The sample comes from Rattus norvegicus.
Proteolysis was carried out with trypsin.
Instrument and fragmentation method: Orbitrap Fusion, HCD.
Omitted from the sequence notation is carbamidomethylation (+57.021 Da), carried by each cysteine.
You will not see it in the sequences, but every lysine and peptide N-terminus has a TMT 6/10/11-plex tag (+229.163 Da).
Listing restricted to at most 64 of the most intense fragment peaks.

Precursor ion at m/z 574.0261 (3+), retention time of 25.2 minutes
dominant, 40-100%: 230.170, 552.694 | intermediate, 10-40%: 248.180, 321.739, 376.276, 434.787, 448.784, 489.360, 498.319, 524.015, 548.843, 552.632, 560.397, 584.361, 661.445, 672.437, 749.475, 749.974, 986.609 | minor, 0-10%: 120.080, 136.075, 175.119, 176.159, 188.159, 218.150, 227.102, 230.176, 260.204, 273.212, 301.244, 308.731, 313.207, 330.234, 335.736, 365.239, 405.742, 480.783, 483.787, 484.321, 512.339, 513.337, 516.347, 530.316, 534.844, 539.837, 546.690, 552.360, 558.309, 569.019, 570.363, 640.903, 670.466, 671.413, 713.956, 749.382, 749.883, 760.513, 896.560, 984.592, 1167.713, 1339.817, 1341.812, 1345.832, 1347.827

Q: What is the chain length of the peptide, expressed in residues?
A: Number of residues: 9.

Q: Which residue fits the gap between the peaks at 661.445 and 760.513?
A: The spacing comes out at 99.068. That corresponds to valine (V), residue mass 99.068.

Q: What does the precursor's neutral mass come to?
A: Result 1719.056 Da; calc: (m/z − 1.00728) × 3.

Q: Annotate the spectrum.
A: 376.276: y1, 489.360: y2, 560.397: y3, 661.445: y4, 760.513: y5, 986.609: y7, 672.437: y8^2, 480.783: b4^2, 530.316: b5^2, 670.466: b2-CH4SO, 896.560: b4-CH4SO, 1167.713: b7-CH4SO, 552.694: precursor-CH4SO^3, 230.170: cleaved tag

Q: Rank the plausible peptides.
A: M[Oxidation]KPEVTALK
Estimated confidence: 99%

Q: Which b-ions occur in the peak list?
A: b4 and b5.

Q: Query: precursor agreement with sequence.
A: The error is -0.5 ppm, given a calculated m/z of 574.0264.